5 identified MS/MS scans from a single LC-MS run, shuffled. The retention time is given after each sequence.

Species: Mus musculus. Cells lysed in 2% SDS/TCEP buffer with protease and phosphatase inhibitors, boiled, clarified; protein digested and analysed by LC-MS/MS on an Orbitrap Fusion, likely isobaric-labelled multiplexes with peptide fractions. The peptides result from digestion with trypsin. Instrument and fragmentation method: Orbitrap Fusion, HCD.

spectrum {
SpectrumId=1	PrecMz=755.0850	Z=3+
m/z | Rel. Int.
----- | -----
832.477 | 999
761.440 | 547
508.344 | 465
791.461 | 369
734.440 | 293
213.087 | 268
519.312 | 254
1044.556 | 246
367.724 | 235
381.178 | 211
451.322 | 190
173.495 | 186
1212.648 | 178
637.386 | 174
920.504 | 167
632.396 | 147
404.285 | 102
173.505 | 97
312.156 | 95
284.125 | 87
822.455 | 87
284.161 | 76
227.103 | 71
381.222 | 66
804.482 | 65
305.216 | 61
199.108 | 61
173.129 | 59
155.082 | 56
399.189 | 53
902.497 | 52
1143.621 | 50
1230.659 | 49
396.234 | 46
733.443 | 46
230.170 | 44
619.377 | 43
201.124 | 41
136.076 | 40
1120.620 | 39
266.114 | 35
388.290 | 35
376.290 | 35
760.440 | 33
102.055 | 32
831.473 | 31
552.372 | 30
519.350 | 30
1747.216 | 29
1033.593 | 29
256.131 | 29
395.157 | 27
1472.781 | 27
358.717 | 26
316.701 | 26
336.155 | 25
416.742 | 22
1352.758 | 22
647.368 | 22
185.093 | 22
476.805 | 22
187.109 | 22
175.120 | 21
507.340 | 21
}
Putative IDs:
1. (tmtpro)-VDIEAPDVSIEGPEGK(tmtpro), 99%
Fragment ions: 102.06: Imm-E | 155.08: int(GP) | 173.13: int(SI-CO) | 185.09: int(PD-CO) | 187.11: int(VS) | 199.11: int(PE-CO) | 201.12: int(SI) | 213.09: int(PD) | 227.10: int(PE) | 284.13: int(APD) | 305.22: whole tag | 312.16: int(PDV) | 358.72: y4-H2O^2+ | 367.72: y4^2+ | 376.29: a1 | 396.23: y5^2+ | 399.19: int(PDVS) | 404.29: b1 | 451.32: y1 | 508.34: y2 | 519.31: b2 | 619.38: y3-H2O | 632.40: b3 | 637.39: y3 | 733.44: a4 | 734.44: y4 | 761.44: b4 | 791.46: y5 | 804.48: a5 | 832.48: b5 | 902.50: y6-H2O | 920.50: y6 | 1033.59: y7 | 1044.56: b7 | 1120.62: y8 | 1143.62: b8 | 1212.65: b9-H2O | 1230.66: b9 | 1472.78: b11
Elution time: 212.1 minutes

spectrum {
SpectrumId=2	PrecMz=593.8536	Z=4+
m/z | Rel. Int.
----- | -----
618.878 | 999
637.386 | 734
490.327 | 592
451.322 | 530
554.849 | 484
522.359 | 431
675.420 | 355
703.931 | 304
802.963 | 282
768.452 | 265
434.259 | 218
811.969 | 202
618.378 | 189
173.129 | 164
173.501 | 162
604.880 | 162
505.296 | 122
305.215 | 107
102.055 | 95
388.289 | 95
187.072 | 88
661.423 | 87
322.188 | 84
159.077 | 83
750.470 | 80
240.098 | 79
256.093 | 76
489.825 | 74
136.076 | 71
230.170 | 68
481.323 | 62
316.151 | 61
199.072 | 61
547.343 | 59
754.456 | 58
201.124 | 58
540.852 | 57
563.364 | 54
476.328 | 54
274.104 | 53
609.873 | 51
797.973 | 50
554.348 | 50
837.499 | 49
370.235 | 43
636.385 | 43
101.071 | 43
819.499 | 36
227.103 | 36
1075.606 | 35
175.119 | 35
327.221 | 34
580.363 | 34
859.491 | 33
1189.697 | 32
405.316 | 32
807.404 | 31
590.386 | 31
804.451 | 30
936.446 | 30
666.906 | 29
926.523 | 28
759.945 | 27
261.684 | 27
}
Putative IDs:
1. (tmtpro)-ELK(tmtpro)EQLGESIDAK(tmtpro), 99%
Fragment ions: 101.07: Imm-Q | 102.06: Imm-E | 159.08: int(GE-CO) | 173.13: int(SI-CO) | 187.07: int(GE) | 201.12: int(SI) | 256.09: int(GES-H2O) | 261.68: y2^2+ | 274.10: int(GES) | 305.22: whole tag | 316.15: int(SID) | 434.26: b1 | 451.32: y1 | 481.32: b3-H2O^2+ | 490.33: b3^2+ | 522.36: y2 | 547.34: b2 | 554.85: b4^2+ | 609.87: b5-H2O^2+ | 618.88: b5^2+ | 637.39: y3 | 666.91: b6-NH3^2+ | 675.42: b6^2+ | 703.93: b7^2+ | 750.47: y4 | 759.95: b8-NH3^2+ | 768.45: b8^2+ | 802.96: b9-H2O^2+ | 811.97: b9^2+ | 819.50: y5-H2O | 837.50: y5
Elution time: 157.1 minutes

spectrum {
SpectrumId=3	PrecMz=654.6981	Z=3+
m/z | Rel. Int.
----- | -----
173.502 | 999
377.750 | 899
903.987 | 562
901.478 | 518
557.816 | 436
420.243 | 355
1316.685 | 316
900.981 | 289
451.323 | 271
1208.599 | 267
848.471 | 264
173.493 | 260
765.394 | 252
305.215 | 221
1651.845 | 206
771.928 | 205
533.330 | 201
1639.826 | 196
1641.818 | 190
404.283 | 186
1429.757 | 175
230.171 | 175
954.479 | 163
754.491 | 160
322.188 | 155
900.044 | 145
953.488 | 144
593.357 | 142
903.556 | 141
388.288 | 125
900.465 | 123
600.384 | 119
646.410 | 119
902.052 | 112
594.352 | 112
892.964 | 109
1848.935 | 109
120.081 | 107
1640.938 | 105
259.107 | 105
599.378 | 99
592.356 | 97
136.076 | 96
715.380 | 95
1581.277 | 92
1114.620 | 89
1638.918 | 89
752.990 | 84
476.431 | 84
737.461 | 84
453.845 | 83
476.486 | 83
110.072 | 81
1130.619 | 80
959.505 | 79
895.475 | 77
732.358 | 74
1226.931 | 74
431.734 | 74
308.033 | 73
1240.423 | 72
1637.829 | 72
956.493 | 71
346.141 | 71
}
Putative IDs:
1. (tmtpro)-DIISDTSGDFRK(tmtpro), 99%
Fragment ions: 120.08: Imm-F | 305.22: whole tag | 377.75: y3^2+ | 420.24: b1 | 451.32: y1 | 533.33: b2 | 557.82: y7^2+ | 646.41: b3 | 715.38: y10^2+ | 737.46: y3-NH3 | 754.49: y3 | 771.93: y11^2+ | 848.47: b5 | 1114.62: y7 | 1208.60: b9 | 1316.69: y9 | 1429.76: y10
Elution time: 131.8 minutes

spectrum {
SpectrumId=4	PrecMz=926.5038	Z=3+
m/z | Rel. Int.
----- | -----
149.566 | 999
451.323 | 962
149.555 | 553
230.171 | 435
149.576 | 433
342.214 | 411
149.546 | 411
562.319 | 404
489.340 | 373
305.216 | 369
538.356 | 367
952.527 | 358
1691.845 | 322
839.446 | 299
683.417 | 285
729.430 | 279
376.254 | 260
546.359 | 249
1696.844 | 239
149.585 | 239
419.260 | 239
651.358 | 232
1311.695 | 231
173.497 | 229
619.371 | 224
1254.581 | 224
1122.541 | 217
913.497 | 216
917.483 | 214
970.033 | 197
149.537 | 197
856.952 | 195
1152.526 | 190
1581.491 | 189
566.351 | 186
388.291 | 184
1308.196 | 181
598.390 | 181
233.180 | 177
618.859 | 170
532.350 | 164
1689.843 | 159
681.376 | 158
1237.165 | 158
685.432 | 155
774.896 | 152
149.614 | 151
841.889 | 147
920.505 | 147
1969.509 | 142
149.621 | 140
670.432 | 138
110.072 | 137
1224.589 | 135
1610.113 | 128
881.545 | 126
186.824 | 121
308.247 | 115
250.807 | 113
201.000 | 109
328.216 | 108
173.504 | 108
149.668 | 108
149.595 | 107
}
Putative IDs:
1. (tmtpro)-ALWC(cam)SDDK(tmtpro)QILSADDK(tmtpro), 99%
Fragment ions: 305.22: whole tag | 376.25: b1 | 451.32: y1 | 489.34: b2 | 566.35: y2 | 681.38: y3 | 839.45: y5 | 856.95: b9^2+ | 913.50: b10^2+ | 920.51: p-H2O^3+ | 952.53: y6 | 970.03: b11^2+ | 1152.53: b7
Elution time: 196.0 minutes

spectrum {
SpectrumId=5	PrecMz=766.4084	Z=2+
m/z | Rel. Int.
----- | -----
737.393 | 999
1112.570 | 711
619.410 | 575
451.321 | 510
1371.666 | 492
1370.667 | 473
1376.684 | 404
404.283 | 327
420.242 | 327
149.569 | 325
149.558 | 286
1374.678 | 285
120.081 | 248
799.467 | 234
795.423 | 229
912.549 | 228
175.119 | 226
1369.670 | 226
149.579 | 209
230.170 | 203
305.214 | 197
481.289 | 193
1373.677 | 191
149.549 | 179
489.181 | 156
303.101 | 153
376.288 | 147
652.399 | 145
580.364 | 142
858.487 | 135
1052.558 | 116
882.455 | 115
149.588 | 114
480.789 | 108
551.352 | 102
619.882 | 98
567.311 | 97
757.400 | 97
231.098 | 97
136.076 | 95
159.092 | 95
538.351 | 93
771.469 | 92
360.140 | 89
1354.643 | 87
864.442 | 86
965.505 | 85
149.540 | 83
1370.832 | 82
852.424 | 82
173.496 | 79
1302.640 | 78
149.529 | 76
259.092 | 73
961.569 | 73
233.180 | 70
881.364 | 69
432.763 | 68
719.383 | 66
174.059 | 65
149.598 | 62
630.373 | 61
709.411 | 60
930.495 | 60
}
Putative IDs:
1. (tmtpro)-DFLDSLGFSAR, 99%
Fragment ions: 120.08: Imm-F | 175.12: y1 | 305.21: whole tag | 420.24: b1 | 567.31: b2 | 652.40: a3 | 719.38: y7-H2O | 737.39: y7 | 757.40: p-H2O^2+ | 795.42: b4 | 852.42: y8 | 864.44: b5-H2O | 882.46: b5 | 965.51: y9 | 1052.56: b7 | 1112.57: y10
Elution time: 270.2 minutes